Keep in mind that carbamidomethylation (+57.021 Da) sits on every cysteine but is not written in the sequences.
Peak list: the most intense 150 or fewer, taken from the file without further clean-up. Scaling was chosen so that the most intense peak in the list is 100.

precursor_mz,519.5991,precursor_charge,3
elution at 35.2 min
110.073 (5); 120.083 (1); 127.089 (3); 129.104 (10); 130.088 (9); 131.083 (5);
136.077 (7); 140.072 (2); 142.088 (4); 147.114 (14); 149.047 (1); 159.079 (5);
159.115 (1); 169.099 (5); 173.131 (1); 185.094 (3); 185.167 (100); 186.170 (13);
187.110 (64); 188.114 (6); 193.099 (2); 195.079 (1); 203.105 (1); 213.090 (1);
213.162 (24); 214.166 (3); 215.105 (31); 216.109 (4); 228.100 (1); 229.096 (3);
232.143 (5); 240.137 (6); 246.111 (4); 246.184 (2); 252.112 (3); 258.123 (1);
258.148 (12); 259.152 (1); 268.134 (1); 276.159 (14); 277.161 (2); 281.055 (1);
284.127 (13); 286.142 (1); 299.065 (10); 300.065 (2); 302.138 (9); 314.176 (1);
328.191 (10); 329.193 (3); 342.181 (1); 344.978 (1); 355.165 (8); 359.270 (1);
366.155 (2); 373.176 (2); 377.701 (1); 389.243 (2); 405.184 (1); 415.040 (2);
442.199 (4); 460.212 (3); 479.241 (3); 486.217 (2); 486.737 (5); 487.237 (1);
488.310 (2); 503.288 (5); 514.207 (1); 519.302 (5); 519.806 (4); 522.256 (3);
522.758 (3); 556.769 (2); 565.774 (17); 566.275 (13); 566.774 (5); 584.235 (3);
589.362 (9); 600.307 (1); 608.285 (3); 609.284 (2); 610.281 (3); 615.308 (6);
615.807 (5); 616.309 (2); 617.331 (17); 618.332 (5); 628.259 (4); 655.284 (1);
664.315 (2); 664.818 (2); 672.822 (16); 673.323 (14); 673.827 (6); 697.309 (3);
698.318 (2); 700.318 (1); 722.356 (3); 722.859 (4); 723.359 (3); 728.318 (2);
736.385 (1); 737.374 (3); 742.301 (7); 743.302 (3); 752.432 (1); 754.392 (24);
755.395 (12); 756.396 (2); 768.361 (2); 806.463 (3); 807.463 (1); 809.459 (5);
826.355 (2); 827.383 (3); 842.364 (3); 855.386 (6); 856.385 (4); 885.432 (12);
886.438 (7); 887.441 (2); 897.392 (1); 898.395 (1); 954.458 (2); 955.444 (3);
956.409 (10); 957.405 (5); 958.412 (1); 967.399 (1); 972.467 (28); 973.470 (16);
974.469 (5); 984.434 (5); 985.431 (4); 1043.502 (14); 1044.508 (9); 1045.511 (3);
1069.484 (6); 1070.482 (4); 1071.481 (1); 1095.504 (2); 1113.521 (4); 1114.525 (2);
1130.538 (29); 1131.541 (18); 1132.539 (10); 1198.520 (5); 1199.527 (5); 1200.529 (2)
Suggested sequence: LVDVSASMHNNIEK
Confidence in the match: very strong
Molecular formula: C65H109N19O23S | Calculated monoisotopic mass: 1555.7664 Da | Intensity explained: 76% | From protein: Integrin beta-8 (ITGB8, P26012) | Protein positions: 152-165 | Organism: Homo sapiens | Observed mass: 1555.775 Da | Order not fixed by the main ion series: none
What each peak is:
- Imm-H, 110.07
- y1-H2O, 129.10
- y1-NH3, 130.09
- internal SA-CO, 131.08
- y1, 147.11
- internal SA, 159.08
- internal VS-CO, 159.12
- internal VS-H2O, 169.10
- a2, 185.17
- a2 13C, 186.17
- internal VS, 187.11
- internal VS 13C, 188.11
- b2, 213.16
- b2 13C, 214.17
- internal VD, 215.11
- internal VD 13C, 216.11
- internal SAS-H2O, 228.10
- internal NN, 229.10
- internal SAS, 246.11
- internal HN, 252.11
- y2-H2O, 258.15
- y2-H2O 13C, 259.15
- y2, 276.16
- y2 13C, 277.16
- internal DVS-H2O, 284.13
- internal DVS, 302.14
- internal VDV, 314.18
- b3, 328.19
- b3 13C, 329.19
- internal NNI, 342.18
- internal HNN, 366.16
- internal DVSA, 373.18
- y6++, 377.70
- y3, 389.24
- internal HNNI, 479.24
- y8++, 486.74
- y8++ 13C, 487.24
- y4, 503.29
- y9++, 522.26
- y9++ 13C, 522.76
- y10-H2O++, 556.77
- y10++, 565.77
- y10++ 13C, 566.28
- y10++ 13C2, 566.77
- y5-NH3, 600.31
- y11++, 615.31
- y11++ 13C, 615.81
- y11++ 13C2, 616.31
- y5, 617.33
- y5 13C, 618.33
- y12++, 672.82
- y12++ 13C, 673.32
- y12++ 13C2, 673.83
- y13++, 722.36
- y13++ 13C, 722.86
- y13++ 13C2, 723.36
- y6-H2O, 736.39
- y6, 754.39
- y6 13C, 755.40
- y6 13C2, 756.40
- y7, 885.43
- y7 13C, 886.44
- y7 13C2, 887.44
- y8-H2O, 954.46
- y8-NH3, 955.44
- y8, 972.47
- y8 13C, 973.47
- y8 13C2, 974.47
- y9, 1043.50
- y9 13C, 1044.51
- y9 13C2, 1045.51
- y10-NH3, 1113.52
- y10-NH3 13C, 1114.53
- y10, 1130.54
- y10 13C, 1131.54
- y10 13C2, 1132.54

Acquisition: Taxon: Homo sapiens. Fragmentation method: HCD.